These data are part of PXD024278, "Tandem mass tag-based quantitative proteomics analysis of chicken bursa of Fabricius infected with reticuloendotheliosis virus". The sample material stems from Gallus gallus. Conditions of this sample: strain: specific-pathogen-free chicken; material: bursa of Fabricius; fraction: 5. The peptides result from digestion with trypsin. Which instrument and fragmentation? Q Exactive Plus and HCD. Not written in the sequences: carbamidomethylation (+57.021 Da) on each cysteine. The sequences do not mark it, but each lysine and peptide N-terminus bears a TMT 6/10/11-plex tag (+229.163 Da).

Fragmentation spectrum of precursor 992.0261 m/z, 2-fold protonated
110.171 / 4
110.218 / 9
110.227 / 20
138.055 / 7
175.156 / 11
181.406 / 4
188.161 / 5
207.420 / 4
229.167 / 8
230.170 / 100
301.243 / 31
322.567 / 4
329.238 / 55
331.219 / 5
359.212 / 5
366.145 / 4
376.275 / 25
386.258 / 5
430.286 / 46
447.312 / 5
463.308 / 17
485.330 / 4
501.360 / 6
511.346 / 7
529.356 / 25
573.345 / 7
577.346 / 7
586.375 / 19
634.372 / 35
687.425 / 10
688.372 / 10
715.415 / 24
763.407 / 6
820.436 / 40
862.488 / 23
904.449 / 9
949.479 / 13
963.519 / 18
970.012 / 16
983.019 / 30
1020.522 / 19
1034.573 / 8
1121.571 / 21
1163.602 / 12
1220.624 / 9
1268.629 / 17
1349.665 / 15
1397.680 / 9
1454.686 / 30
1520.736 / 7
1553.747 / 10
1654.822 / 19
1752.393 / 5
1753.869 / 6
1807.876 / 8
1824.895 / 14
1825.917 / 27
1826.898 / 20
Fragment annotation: 376.275 is y1 +K, 463.308 is y2 +S, 577.346 is y3 +N, 634.372 is y4 +G, 763.407 is y5 +E, 820.436 is y6 +G, 949.479 is y7 +E, 1020.522 is y8 +A, 1121.571 is y9 +T, 1268.629 is y10 +F, 1397.680 is y11 +E, 1454.686 is y12 +G, 1553.747 is y13 +V, 1654.822 is y14 +T, 329.238 is b1 +V, 430.286 is b2 +T, 529.356 is b3 +V, 586.375 is b4 +G, 715.415 is b5 +E, 862.488 is b6 +F, 963.519 is b7 +T, 1034.573 is b8 +A, 1163.602 is b9 +E, 1220.624 is b10 +G, 1349.665 is b11 +E, 1520.736 is b13 +GN, 511.346 is b3-H2O, 301.243 is a1, 501.360 is a3, 687.425 is a5, 983.019 is parent-H2O++, 230.170 is tag ion
Ranked matches:
- VTVGEFTAEGEGNSK (very strong, 99%)
Modified residues: only the fixed ones; Monoisotopic mass: 1982.0362 Da; Mass error: +0.7 ppm; Explained intensity: 76%; Bonds covered: 14 of 14